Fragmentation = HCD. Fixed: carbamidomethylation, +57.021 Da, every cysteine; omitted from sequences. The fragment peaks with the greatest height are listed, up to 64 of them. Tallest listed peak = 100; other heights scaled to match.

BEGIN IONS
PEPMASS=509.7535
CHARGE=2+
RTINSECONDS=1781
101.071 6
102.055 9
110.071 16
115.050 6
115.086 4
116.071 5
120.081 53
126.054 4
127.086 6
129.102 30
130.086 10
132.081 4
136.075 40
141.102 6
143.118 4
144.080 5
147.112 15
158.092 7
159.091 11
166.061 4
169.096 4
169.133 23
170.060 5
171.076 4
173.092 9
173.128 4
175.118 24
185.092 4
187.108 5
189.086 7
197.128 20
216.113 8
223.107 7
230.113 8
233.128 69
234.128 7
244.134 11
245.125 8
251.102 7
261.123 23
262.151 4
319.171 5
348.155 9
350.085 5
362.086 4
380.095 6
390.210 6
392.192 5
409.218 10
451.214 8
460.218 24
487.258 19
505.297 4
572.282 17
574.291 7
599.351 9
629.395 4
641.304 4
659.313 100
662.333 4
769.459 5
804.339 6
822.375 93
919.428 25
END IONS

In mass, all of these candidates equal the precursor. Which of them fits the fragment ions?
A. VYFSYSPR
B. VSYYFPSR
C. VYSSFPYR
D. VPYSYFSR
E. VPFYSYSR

Best fit: D

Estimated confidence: 0.99
Peak labels:
- 175.118: y1 +R
- 262.151: y2 +S
- 409.218: y3 +F
- 572.282: y4 +Y
- 659.313: y5 +S
- 822.375: y6 +Y
- 919.428: y7 +P
- 460.218: y7++
- 197.128: b2 +VP
- 158.092: y1-NH3
- 245.125: y2-NH3
- 392.192: y3-NH3
- 641.304: y5-H2O
- 451.214: y7-H2O++
- 169.133: a2
- 223.107: internal YS-CO
- 233.128: internal PY-CO
- 251.102: internal YS
- 261.123: internal PY
- 348.155: internal PYS
- 120.081: F immonium
- 136.075: Y immonium